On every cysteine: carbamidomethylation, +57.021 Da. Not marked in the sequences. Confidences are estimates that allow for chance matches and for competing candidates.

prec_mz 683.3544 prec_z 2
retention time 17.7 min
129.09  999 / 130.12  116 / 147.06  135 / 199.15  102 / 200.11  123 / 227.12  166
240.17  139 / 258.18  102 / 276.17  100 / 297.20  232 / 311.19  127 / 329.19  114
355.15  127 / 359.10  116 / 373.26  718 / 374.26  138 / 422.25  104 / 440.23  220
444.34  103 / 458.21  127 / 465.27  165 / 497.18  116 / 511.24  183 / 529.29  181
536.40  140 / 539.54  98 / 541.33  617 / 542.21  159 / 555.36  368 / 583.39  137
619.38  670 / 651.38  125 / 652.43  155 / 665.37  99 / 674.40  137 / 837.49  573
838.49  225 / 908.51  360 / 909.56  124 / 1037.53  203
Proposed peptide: EAKEAPAQPAPEK
Probability: 0.99
Also possible: none in contention
PTMs: none
Monoisotopic mass: 1364.6936 Da
Mass error: +0.5 ppm
Intensity explained: 67%
Bonds covered: 9 of 12
Source protein: Splicing factor 3A subunit 2 (Sf3a2, G3UVU2)
Position in protein: 89-101
Taxon: Mus musculus
Identified fragments:
y1-H2O	129.09
y3	373.26
y5	541.33
y8	837.49
y9	908.51
y8 isotope	838.49
b4-H2O	440.23
y10	1037.53
b5-H2O	511.24
b5	529.29
y5 isotope	542.21
y3 isotope	374.26
y11++	583.39
prec-H2O++	674.40
y1	147.06
b4	458.21
y3-H2O	355.15
b3-H2O	311.19
y6-H2O	651.38
y9 isotope	909.56
b3	329.19
y4	444.34
y2-H2O	258.18
y2	276.17

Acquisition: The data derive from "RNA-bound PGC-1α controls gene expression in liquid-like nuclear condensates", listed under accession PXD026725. Species sampled: Mus musculus. Protease used: trypsin. Fragment masses are of low resolution, good to about 0.5 m/z.